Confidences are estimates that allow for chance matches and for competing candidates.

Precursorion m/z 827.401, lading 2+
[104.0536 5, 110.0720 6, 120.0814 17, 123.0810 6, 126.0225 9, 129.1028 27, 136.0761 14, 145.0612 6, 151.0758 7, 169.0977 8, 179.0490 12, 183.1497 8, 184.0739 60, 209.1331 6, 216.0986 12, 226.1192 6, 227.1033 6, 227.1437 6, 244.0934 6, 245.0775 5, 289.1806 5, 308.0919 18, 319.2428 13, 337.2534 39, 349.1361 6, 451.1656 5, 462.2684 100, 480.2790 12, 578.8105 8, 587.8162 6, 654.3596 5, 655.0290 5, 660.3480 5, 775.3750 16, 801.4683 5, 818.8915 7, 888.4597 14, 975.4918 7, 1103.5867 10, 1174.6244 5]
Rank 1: (+42.01)-SRFVQDLSKAMSQD, 0.99
Molecular formula: C69H112N20O25S
Calculated monoisotopic mass: 1652.7828 Da
Share of listed intensity explained: 22%
Bond coverage: 7 of 13
Protein match: UTP--glucose-1-phosphate uridylyltransferase (Ugp2, Q91ZJ5)
Residues: 2-15
Taxon: Mus musculus
Neutral mass: 1652.787 Da
Order not shown by the fragments: S1-Q5, S12-D14
Ions assigned:
104.0536	imm. M
120.0814	imm. F
244.0934	y2-H2O
245.0775	y2-NH3
349.1361	y3
578.8105	b10-H2O++
587.8162	b10++
660.3480	b5
775.3750	b6
818.8915	p-NH3++
888.4597	b7
975.4918	b8
1103.5867	b9
1174.6244	b10

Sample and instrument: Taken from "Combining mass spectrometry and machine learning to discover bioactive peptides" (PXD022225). Sample origin: Mus musculus. Recorded for this sample: material: liver; strain: C57BL/KS; genotype: Lepr db/+; health: lean control; time: age 15 weeks. Undigested sample; no protease applied. Which fragmentation method? HCD.